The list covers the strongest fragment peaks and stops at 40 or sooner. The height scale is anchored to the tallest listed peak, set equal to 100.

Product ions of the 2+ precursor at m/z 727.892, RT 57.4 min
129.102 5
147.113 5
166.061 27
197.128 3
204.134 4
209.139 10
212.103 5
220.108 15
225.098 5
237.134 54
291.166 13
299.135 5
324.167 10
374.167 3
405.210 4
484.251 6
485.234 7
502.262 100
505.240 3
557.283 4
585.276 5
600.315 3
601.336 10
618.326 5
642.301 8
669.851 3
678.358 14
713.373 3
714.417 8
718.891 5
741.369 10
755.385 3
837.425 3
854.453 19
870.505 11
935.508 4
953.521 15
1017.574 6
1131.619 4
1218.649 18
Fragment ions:
m/z 147.113: y1 +K
m/z 204.134: y2 +G
m/z 291.166: y3 +S
m/z 405.210: y4 +N
m/z 502.262: y5 +P
m/z 601.336: y6 +V
m/z 714.417: y7 +L
m/z 870.505: y9 +GV
m/z 1017.574: y10 +F
m/z 1131.619: y11 +N
m/z 1218.649: y12 +S
m/z 678.358: y13^2 +H
m/z 237.134: b2 +VH
m/z 324.167: b3 +S
m/z 585.276: b5 +NF
m/z 642.301: b6 +G
m/z 741.369: b7 +V
m/z 854.453: b8 +L
m/z 953.521: b9 +V
m/z 129.102: y1-H2O
m/z 484.251: y5-H2O
m/z 485.234: y5-NH3
m/z 669.851: y13-NH3^2
m/z 837.425: b8-NH3
m/z 935.508: b9-H2O
m/z 209.139: a2
m/z 557.283: a5
m/z 713.373: a7
m/z 718.891: precursor-H2O^2
m/z 197.128: internal VP
m/z 212.103: internal PN
m/z 225.098: internal HS
m/z 299.135: internal PNS
Proposed peptide: VHSNFGVLVPNSGK [99%]
Modified residues: none | Monoisotopic mass: 1453.7678 Da | Intensity explained: 87% | Protein match: Protein 4.1 homolog isoform X1 (LOC113494423, A0A7E5VJS5) | Organism: Trichoplusia ni | Order taken from the database: none

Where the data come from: The analysed material came from Trichoplusia ni. Recorded for this sample: strain: High Five cells; material: purified recombinant human UBR4/KCMF1/CALM1 complex with copurified insect proteins; extract: HisTrap affinity and size-exclusion purification. Enzymatic digestion was performed using trypsin. Setup: Orbitrap Exploris 480, HCD.